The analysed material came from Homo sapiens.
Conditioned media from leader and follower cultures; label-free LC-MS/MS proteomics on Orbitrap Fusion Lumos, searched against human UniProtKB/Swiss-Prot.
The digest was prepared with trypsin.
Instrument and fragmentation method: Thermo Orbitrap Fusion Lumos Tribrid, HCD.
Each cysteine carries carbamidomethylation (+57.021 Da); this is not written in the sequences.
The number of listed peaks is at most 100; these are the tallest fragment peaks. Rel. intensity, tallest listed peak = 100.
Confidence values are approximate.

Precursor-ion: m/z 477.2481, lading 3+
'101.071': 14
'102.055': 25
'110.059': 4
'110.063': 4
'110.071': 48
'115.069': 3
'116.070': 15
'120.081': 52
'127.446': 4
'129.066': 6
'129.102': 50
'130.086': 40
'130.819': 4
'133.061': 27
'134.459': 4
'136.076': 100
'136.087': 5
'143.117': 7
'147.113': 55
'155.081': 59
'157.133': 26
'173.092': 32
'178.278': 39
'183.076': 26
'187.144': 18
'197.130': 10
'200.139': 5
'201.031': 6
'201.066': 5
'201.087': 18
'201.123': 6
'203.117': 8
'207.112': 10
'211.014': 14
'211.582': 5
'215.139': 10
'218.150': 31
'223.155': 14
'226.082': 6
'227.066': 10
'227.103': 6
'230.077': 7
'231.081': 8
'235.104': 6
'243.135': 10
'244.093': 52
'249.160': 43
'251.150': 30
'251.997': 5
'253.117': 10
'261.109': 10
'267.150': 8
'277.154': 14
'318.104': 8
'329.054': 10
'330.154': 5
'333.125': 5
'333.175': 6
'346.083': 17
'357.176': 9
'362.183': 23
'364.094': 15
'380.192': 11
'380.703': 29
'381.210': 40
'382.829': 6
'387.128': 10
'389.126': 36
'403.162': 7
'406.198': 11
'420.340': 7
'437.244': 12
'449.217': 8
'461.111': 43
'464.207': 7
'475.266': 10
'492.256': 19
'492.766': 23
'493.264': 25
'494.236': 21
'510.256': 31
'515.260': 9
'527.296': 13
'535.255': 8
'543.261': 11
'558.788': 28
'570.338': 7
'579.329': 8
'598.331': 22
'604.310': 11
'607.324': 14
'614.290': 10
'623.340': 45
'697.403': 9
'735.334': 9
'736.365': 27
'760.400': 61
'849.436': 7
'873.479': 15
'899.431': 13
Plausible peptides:
- EAIDQLHLEYAK	99%
PTMs: none | Calculated mass: 1428.7249 Da | Matched intensity: 46% | Bond coverage: 9 of 11 | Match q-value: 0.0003 | Protein match: Alpha-actinin-4 (ACTN4, O43707) | Residues: 524-535
Labelled peaks: imm Y (136.076); y(6) (760.400); y(1) (147.113); y(1)-H2O (129.102); imm H (110.071); y(5) (623.340); y(1)-NH3 (130.086); y(3) (381.210); a(2) (173.092); y(2) (218.150); y(4) (510.256); y(6)(2+) (380.703); y(9)(2+) (558.788); b(2)-H2O (183.076); a(1) (102.055); y(8)-NH3(2+) 13C (493.264); int. HLE-H2O (362.183); y(8)-NH3(2+) (492.766); int. DQLH (494.236); b(2) (201.087); y(7) (873.479); imm Q (101.071); y(7)(2+) (437.244); int. LEY (406.198); int. HLE (380.192); int. IDQ (357.176); y(2)-NH3 (201.123); y(2)-H2O (200.139)